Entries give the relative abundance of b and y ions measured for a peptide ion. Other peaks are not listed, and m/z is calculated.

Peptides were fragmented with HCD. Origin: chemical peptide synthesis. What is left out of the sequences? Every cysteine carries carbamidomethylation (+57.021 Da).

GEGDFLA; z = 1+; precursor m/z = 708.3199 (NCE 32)
187.071	799	b2
203.139	260	y2
244.093	420	b3
350.207	60	y3
359.120	999	b4
506.188	689	b5
619.272	240	b6

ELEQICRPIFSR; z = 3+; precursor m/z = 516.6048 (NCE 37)
175.119	250	y1
243.134	80	b2
262.151	30	y2
310.182	40	y5 2+
388.232	200	y6 2+
409.219	140	y3
468.248	779	y7 2+
522.303	50	y4
524.790	769	y8 2+
588.819	709	y9 2+
619.356	480	y5
653.340	999	y10 2+
709.882	100	y11 2+

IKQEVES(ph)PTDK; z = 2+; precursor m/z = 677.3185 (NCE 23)
147.113	310	y1
242.186	999	b2
262.140	130	y2
370.245	290	b3
460.240	699	y4
499.287	250	b4
556.729	210	y9 2+
598.356	360	b5
620.776	519	y10 2+
627.239	480	y5
727.398	450	b6
756.281	340	y6
855.350	420	y7
984.392	400	y8
1112.451	519	y9
1207.524	360	b10

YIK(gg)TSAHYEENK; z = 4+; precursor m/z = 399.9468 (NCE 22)
147.113	30	y1
260.150	120	b3 2+
261.156	120	y2
277.155	150	b2
341.656	50	y5 2+
360.165	20	y9 3+
390.198	30	y3
403.196	60	b9 3+
410.185	70	y6 2+
440.877	999	y10 3+
445.704	130	y7 2+
446.210	60	b10 3+
478.572	310	y11 3+
489.220	260	y8 2+
519.241	50	y4
539.744	470	y9 2+
604.291	140	b9 2+
660.813	20	y10 2+
668.812	20	b10 2+
682.304	90	y5
819.363	30	y6